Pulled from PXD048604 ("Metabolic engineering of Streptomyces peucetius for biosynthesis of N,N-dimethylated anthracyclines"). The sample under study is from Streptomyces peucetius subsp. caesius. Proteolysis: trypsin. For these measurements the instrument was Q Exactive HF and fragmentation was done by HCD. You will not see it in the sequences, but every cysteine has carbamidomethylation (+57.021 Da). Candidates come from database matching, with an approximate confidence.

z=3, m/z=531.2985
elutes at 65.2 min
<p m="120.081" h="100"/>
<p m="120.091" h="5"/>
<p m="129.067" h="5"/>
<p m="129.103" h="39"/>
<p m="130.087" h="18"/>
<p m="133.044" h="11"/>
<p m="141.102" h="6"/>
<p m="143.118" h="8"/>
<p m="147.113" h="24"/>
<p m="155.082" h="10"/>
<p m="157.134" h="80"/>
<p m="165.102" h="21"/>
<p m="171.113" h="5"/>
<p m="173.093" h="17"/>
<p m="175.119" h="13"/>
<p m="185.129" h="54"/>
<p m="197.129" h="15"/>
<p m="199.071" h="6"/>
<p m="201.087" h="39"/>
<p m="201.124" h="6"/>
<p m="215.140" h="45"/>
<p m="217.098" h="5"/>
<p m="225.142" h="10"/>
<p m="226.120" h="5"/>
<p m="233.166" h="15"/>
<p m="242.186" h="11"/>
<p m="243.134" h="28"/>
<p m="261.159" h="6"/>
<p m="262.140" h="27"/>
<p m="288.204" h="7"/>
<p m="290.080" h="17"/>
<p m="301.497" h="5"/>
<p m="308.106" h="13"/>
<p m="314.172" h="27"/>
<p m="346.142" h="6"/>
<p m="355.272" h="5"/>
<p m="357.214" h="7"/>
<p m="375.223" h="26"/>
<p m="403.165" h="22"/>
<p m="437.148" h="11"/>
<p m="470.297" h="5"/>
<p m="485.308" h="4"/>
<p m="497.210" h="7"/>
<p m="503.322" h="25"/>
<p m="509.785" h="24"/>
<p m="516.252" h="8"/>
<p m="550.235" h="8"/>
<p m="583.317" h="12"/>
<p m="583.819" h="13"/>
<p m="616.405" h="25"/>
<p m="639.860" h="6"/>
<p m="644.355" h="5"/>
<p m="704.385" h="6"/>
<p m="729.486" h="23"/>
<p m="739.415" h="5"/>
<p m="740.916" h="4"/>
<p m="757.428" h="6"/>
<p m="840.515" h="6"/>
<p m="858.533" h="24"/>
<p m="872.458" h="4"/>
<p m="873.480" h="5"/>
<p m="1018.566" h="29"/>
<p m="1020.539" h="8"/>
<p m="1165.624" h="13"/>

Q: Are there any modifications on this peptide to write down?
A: No.

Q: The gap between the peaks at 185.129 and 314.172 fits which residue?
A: The match is glutamate (E): gap 129.043, residue mass 129.043.

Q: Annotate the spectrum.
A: 120.081 (imm. F), 129.103 (y1-H2O), 130.087 (y1-NH3), 133.044 (imm. C(cam)), 147.113 (y1), 157.134 (a2), 173.093 (int(AE-CO)), 185.129 (b2), 201.087 (int(AE)), 215.140 (int(EL-CO)), 233.166 (int(LF-CO)), 242.186 (int(LK)), 243.134 (int(EL)), 261.159 (int(LF)), 262.140 (y2), 290.080 (int(CE)), 308.106 (int(FC)), 314.172 (b3), 355.272 (int(ILK)), 357.214 (y3-H2O), 375.223 (y3), 403.165 (int(CEI)), 437.148 (int(FCE)), 470.297 (int(LKLD)), 485.308 (y4-H2O), 503.322 (y4), 509.785 (y8++), 516.252 (int(CEIL)), 550.235 (int(ELFC)), 583.317 (y9++), 583.819 (y9++ isotope), 616.405 (y5), 639.860 (y10++), 704.385 (y11++), 729.486 (y6), 840.515 (y7-H2O), 858.533 (y7), 1018.566 (y8), 1165.624 (y9)

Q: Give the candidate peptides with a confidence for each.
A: LAELFCEILKLDK
Confidence in the match: firm
Alternative assignments: nothing close

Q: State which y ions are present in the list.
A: y1, y2, y3, y4, y5, y6, y7, y8, y9, y10 and y11.

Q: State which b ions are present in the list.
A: b2 and b3.

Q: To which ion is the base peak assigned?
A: m/z: 120.081 | Ion: imm. F | Description: the immonium ion of phenylalanine